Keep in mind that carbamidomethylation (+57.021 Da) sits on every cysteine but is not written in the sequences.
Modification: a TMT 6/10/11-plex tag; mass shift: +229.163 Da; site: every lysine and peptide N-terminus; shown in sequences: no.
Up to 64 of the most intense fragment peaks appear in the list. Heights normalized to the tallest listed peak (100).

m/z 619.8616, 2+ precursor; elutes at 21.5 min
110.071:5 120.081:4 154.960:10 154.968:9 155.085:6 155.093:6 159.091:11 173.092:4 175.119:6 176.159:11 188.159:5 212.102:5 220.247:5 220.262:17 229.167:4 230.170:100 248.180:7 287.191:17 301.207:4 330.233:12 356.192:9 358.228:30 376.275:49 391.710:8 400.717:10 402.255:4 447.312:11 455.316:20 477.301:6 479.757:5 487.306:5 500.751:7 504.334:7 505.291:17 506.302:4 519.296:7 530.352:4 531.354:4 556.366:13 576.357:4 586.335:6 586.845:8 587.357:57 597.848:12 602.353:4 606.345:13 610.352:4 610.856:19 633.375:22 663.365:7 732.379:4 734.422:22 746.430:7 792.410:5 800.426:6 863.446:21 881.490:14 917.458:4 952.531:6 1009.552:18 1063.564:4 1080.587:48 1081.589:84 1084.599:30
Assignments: 376.275 y1 | 576.357 y3 | 633.375 y4 | 734.422 y5 | 881.490 y6 | 952.531 y7 | 287.191 b1 | 358.228 b2 | 505.291 b3 | 606.345 b4 | 663.365 b5 | 863.446 b7 | 487.306 y2-H2O | 330.233 a2 | 477.301 a3 | 610.856 prec-H2O 2+ | 120.081 immonium F | 230.170 whole tag
Likeliest peptide: GAFTGAEK, 99%
PTMs: only the fixed ones; Bond coverage: 6 of 7; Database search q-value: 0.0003

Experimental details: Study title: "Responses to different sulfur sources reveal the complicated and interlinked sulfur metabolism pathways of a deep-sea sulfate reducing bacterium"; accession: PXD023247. Species sampled: Oceanidesulfovibrio marinus. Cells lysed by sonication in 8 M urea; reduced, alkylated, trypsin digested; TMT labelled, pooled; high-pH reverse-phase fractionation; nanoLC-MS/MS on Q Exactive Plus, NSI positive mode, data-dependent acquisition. Enzyme used for proteolysis: trypsin. Acquired on Q Exactive Plus with HCD.